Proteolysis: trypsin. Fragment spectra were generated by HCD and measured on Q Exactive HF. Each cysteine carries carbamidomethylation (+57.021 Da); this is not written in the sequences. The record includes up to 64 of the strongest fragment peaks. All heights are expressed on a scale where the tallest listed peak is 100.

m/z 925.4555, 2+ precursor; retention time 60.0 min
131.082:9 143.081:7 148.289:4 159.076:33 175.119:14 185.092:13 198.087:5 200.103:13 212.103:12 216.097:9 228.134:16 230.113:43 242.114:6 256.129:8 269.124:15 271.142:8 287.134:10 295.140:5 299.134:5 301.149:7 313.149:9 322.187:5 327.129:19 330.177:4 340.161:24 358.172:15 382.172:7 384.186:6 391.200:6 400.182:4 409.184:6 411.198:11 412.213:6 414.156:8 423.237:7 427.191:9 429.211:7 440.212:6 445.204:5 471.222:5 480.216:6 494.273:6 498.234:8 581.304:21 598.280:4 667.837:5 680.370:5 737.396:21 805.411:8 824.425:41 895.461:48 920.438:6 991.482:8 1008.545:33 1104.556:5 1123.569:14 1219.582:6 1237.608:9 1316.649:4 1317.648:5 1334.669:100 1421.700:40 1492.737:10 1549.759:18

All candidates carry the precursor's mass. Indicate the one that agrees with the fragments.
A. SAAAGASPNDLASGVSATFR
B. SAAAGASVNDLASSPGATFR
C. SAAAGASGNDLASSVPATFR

A. Matched fragment ions of the b and y series: 22 for A, 14 for B and 14 for C.

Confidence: 99%
Fragment ions:
m/z 1334.669: y13
m/z 895.461: y9
m/z 230.113: b3
m/z 824.425: y8
m/z 1421.700: y14
m/z 1008.545: y10
m/z 159.076: b2
m/z 340.161: b5-H2O
m/z 737.396: y7
m/z 581.304: y5
m/z 327.129: internal PND
m/z 1549.759: y16
m/z 358.172: b5
m/z 1123.569: y11
m/z 175.119: y1
m/z 185.092: internal SP
m/z 200.103: internal AAG
m/z 212.103: b3-H2O
m/z 411.198: b6-H2O
m/z 287.134: internal AGAS
m/z 1492.737: y15
m/z 131.082: a2
m/z 313.149: internal GASP
m/z 1237.608: y12
m/z 216.097: internal GAS
m/z 256.129: internal ASP
m/z 271.142: internal AAAG
m/z 498.234: b7-H2O
m/z 429.211: b6
m/z 301.149: b4
m/z 143.081: internal AA
m/z 423.237: y3
m/z 440.212: internal PNDL
m/z 494.273: y4
m/z 299.134: internal SPN
m/z 667.837: y13++
m/z 1317.648: y13-NH3
m/z 680.370: y6
m/z 198.087: internal GAS-H2O
m/z 322.187: y2
m/z 1316.649: y13-H2O
m/z 330.177: a5
m/z 598.280: internal PNDLAS